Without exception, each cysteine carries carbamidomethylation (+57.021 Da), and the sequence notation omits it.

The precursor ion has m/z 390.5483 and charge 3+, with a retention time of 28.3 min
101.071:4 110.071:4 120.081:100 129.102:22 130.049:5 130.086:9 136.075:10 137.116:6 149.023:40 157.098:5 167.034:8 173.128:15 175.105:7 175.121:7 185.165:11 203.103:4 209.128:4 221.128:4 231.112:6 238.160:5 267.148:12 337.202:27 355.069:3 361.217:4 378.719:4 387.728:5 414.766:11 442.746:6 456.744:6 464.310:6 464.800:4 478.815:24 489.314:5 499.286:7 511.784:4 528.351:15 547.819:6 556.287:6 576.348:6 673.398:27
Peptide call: FFTTPSKSVR, 99%
Modifications: none
Theoretical neutral mass: 1168.6241 Da
Precursor mass error: -0.8 ppm
Matched intensity: 46%
Cleavages seen: 7 of 9
Protein: Ribosomal L1 domain-containing protein 1 (RSL1D1, O76021)
Location: 462-471
Neutral mass: 1168.623 Da
Residues whose order the peaks leave open: F2-T3, S8-V9
Explained peaks: imm(F) = 120.081, y1 = 175.121, TT internal = 203.103, a2 = 267.148, y6++ = 337.202, y3 = 361.217, y7-H2O++ = 378.719, y7++ = 387.728, y4 = 489.314, PSKSV internal = 499.286, y9++ = 511.784, y5 = 576.348, y6 = 673.398

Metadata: Organism(s): Homo sapiens. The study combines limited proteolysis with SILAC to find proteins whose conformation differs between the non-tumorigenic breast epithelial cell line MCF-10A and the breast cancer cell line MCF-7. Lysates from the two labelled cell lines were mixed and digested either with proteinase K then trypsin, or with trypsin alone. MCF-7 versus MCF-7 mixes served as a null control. Protease: trypsin. Note that fragmentation was by HCD.